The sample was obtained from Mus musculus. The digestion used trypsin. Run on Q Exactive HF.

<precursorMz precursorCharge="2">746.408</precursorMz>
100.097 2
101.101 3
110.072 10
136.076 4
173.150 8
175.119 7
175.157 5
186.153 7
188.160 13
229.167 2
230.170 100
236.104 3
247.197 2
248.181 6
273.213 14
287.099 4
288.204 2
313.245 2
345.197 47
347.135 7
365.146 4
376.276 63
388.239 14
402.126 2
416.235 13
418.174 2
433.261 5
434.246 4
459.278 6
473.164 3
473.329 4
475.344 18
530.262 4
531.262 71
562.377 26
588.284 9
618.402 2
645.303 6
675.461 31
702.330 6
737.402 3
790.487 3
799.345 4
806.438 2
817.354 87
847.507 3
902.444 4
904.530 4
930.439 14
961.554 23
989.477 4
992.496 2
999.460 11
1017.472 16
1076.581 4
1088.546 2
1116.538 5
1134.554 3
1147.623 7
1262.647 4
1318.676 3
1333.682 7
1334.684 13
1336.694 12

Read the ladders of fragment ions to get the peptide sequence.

A precursor at m/z 746.408 with charge 2+ means a neutral mass of 1490.801 Da.

y series, C-terminal end first, starting from the mass of water plus a proton (19.018):
y1 376.276: +357.258 = K(+229.16)
y2 475.344: +99.068 = V
y3 562.377: +87.033 = S
y4 675.461: +113.084 = L/I
y5 790.487: +115.026 = D
y6 847.507: +57.020 = G
y7 904.530: +57.023 = G
y8 961.554: +57.024 = G
y9 1076.581: +115.027 = D
y10 1147.623: +71.042 = A
Between the last y ion and the whole peptide (MH+): 344.19 = D with the terminal +229.16

b-ion series, N-terminus onward, starting at 1.007 (a proton):
b1 345.197: +344.190 = D with the terminal +229.16
b2 416.235: +71.038 = A
b3 531.262: +115.027 = D
b4 588.284: +57.022 = G
b5 645.303: +57.019 = G
b6 702.330: +57.027 = G
b7 817.354: +115.024 = D
b8 930.439: +113.085 = L/I
b9 1017.472: +87.033 = S
b10 1116.538: +99.066 = V
Last b ion to whole peptide (MH+, less water): 357.26 = K(+229.16)

[TMT6plex]-DADGGGDISVK[TMT6plex], calculated mass 1490.798 Da, is the peptide that was matched. Note that the steps do not separate L from I.

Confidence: 99%
Annotation: cleaved tag = 230.170, internal DGGG = 287.099, b1 = 345.197, y1 = 376.276, a2 = 388.239, b2 = 416.235, y2 = 475.344, b3 = 531.262, y3 = 562.377, b4 = 588.284, b5 = 645.303, y4 = 675.461, b6 = 702.330, prec-18^2 = 737.402, y5 = 790.487, b7-18 = 799.345, b7 = 817.354, y6 = 847.507, a8 = 902.444, y7 = 904.530, b8 = 930.439, y8 = 961.554, a9 = 989.477, b9-18 = 999.460, b9 = 1017.472, y9 = 1076.581, a10 = 1088.546, b10 = 1116.538, y10 = 1147.623